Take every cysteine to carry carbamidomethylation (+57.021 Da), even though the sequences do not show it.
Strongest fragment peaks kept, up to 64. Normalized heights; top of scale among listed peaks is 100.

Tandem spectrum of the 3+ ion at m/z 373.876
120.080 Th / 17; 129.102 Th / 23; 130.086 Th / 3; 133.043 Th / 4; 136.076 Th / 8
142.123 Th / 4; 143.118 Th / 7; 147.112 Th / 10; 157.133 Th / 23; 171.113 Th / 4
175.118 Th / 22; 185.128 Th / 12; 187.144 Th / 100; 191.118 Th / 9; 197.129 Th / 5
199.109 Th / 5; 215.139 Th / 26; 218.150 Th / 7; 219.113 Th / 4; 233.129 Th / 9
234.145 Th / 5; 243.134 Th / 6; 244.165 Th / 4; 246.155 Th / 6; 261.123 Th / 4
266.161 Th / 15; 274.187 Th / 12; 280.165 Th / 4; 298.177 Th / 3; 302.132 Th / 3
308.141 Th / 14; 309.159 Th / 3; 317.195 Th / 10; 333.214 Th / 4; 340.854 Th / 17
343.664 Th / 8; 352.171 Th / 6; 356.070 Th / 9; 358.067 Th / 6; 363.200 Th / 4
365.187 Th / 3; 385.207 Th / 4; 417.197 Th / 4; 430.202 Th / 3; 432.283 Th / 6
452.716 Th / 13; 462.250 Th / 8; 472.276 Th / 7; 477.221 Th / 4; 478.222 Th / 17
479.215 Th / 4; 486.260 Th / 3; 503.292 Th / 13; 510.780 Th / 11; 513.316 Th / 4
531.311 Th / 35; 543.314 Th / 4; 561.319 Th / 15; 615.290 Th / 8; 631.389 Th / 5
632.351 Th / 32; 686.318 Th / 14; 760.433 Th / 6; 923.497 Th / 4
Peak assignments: 175.12 (y1) | 340.85 (y8+++) | 510.78 (y8++) | 136.08 (imm(Y)) | 462.25 (y7++) | 760.43 (y6) | 197.13 (b2) | 631.39 (y5) | 923.50 (y7) | 513.32 (y4-NH3)
Peptide call: VPYETLNKR (fairly confident, 90%)
Mods: none; Elemental formula: C50H82N14O15; Share of listed intensity explained: 13%; Cleavages seen: 5 of 8; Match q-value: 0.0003; Protein: E3 ubiquitin-protein transferase MAEA (Maea, A0A8C2LAA9); Protein's organism: Cricetulus griseus; Measured neutral mass: 1118.606 Da

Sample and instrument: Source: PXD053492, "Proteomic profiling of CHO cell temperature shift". This sample is of Cricetulus griseus origin. Recorded for this sample: strain: CHO-K1 (monoclonal antibody producing); material: cells; medium: SFM-II; treatment: temperature shift to 31 °C. The peptides result from digestion with trypsin. Recorded with HCD fragmentation (instrument: Orbitrap Eclipse).